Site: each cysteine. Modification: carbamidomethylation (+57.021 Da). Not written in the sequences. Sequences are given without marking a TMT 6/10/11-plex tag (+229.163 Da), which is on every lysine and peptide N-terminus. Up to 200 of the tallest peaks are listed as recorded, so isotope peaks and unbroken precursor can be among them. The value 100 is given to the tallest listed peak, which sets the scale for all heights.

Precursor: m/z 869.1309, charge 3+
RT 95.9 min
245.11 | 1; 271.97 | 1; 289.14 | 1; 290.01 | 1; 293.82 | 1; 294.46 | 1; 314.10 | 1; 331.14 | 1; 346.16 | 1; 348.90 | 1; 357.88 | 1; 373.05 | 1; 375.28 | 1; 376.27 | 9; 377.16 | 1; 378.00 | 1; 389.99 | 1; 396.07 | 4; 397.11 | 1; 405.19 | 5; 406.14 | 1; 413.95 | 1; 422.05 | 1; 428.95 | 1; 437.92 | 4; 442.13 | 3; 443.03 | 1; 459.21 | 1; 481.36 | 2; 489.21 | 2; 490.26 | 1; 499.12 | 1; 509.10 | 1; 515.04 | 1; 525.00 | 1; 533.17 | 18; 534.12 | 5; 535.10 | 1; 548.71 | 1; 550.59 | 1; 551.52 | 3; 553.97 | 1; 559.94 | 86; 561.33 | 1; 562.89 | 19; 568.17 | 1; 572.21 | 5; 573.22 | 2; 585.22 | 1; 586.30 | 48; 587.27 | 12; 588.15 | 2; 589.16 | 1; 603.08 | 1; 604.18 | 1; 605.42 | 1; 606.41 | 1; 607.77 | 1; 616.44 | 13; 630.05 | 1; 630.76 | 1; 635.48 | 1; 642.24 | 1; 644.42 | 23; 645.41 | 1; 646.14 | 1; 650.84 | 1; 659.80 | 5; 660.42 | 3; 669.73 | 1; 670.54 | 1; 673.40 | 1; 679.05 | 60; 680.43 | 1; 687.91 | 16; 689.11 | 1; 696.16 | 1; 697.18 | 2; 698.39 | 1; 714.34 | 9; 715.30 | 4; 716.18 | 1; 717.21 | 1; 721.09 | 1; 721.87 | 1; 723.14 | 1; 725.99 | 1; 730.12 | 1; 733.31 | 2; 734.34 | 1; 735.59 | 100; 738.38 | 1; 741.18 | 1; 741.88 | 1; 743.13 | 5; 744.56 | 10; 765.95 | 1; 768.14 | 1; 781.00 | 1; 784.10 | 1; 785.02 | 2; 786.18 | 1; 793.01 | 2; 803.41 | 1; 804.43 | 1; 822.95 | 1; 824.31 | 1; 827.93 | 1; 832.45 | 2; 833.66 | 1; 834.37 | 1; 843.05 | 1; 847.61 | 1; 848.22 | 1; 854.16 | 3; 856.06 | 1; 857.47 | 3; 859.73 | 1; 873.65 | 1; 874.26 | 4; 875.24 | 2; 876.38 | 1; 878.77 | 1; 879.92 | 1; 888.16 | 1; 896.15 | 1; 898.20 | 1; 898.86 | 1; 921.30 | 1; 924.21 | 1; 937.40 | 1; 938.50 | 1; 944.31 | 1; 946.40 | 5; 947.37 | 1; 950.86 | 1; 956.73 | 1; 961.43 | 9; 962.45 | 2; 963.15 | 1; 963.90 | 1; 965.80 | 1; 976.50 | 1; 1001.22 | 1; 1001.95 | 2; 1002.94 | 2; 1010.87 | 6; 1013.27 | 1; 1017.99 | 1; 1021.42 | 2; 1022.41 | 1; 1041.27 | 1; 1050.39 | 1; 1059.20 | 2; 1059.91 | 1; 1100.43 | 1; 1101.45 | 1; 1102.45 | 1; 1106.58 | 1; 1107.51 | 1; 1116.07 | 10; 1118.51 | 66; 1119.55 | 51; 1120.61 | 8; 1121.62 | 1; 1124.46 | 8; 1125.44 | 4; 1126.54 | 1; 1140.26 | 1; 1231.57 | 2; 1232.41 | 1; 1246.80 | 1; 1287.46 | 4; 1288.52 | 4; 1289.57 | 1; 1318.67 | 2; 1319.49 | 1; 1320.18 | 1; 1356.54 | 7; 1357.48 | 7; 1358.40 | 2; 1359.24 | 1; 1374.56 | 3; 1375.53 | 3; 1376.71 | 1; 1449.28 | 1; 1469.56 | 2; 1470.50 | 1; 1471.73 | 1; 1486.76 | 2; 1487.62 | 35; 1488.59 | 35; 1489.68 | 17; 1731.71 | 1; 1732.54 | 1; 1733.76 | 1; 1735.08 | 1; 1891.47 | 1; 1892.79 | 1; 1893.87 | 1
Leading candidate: TQLPYEYYSLPFCQPIK
Confidence: confident
Other possibilities: -
Calculated monoisotopic mass: 2604.3704 Da | Matched intensity: 79% | Backbone bonds with an ion: 12 of 16 | Taxon: Mus musculus | Precursor neutral mass: 2604.371 Da | Stretches of unproven order: T1-L3, P4-Y5, P15-I16
Peaks accounted for: 376.27 -> y1 | 377.16 -> y1 M+1 | 437.92 -> y5++ | 442.13 -> b2-NH3 | 443.03 -> b2-NH3 M+1 | 559.94 -> y7++ | 562.89 -> b7++ | 572.21 -> b3 | 573.22 -> b3 M+1 | 586.30 -> y3 | 587.27 -> y3 M+1 | 616.44 -> y8++ | 644.42 -> b8++ | 659.80 -> y9++ | 679.05 -> b9-H2O++ | 687.91 -> b9++ | 714.34 -> y4 | 715.30 -> y4 M+1 | 735.59 -> b10-H2O++ | 744.56 -> b10++ | 793.01 -> b11++ | 832.45 -> b5 | 874.26 -> y5 | 875.24 -> y5 M+1 | 946.40 -> b13++ | 961.43 -> b6 | 962.45 -> b6 M+1 | 1010.87 -> b14++ | 1021.42 -> y6 | 1022.41 -> y6 M+1 | 1118.51 -> y7 | 1119.55 -> y7 M+1 | 1124.46 -> b7 | 1125.44 -> b7 M+1 | 1287.46 -> b8 | 1356.54 -> b9-H2O | 1357.48 -> b9-NH3 | 1358.40 -> b9-NH3 M+1 | 1374.56 -> b9 | 1375.53 -> b9 M+1 | 1487.62 -> b10 | 1488.59 -> b10 M+1

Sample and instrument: The origin of the sample is Mus musculus. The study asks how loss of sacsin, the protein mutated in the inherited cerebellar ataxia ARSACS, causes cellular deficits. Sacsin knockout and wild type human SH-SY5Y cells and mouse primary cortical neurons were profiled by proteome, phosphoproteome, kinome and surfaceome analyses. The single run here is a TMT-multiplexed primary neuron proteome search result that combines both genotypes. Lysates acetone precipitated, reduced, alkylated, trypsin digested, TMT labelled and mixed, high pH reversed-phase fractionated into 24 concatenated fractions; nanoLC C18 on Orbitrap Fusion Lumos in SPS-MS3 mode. Protease: trypsin. The peptide ions were fragmented by CID. Fragments were measured at unit resolution, so match them within 0.5 m/z.